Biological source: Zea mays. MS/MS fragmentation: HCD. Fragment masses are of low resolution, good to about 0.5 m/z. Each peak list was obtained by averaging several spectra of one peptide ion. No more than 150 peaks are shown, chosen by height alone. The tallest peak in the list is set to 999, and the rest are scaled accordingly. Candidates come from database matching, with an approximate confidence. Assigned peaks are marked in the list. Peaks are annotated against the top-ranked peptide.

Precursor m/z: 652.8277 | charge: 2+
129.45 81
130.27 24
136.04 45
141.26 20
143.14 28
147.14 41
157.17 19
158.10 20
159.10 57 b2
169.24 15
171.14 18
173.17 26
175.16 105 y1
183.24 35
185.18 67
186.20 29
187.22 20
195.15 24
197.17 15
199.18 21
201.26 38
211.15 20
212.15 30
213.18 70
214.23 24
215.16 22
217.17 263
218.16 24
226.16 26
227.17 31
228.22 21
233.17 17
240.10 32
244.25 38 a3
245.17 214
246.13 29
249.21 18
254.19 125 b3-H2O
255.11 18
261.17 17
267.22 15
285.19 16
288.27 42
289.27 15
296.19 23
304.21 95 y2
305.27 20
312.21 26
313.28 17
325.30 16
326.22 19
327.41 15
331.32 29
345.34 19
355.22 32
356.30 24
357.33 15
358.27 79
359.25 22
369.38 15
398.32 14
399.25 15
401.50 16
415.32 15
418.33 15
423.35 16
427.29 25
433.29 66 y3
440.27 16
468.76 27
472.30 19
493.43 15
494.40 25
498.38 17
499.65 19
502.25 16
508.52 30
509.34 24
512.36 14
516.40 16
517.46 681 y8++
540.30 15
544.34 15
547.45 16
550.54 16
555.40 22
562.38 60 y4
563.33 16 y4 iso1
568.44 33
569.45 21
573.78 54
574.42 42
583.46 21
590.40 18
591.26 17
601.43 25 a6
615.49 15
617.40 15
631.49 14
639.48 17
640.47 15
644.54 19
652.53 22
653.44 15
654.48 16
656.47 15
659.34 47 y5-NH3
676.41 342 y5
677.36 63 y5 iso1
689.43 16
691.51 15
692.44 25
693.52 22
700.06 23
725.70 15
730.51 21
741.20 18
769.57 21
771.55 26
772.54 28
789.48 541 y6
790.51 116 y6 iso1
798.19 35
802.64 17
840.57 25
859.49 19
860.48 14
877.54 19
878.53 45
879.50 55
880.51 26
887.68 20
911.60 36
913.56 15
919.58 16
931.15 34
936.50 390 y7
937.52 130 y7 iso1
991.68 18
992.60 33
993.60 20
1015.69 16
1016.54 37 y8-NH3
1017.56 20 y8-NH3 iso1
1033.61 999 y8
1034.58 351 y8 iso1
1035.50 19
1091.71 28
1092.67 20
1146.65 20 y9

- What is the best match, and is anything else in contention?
  #1 ASLPFLNEEER | 99%